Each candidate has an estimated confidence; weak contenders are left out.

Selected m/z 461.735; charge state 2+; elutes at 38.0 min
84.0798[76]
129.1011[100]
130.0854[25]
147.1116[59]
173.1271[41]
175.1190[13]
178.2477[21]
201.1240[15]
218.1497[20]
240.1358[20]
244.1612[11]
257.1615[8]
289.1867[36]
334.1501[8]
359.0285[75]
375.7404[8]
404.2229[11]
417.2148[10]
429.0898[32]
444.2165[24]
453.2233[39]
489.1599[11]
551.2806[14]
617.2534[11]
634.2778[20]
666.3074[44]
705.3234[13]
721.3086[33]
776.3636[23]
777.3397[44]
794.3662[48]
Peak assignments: {"imm. K-NH3": 84.0798, "y1-H2O+": 129.1011, "y1-NH3+": 130.0854, "y1+": 147.1116, "y2-NH3+": 201.1240, "y2+": 218.1497, "b2-NH3+": 240.1358, "b2+": 257.1615, "y3+": 289.1867, "parent-NH3++": 453.2233, "y5+": 551.2806, "b5-NH3+": 617.2534, "b5+": 634.2778, "y6+": 666.3074, "b6+": 705.3234, "b7+": 776.3636, "y7-NH3+": 777.3397, "y7+": 794.3662}
Rank 1: KQDFDAAK
Conf.: 0.99
Explained intensity: 67%
Cleavages seen: 6 of 7

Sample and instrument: Sample details: organism: Saccharomyces cerevisiae. The digestion used trypsin. Which fragmentation method? HCD.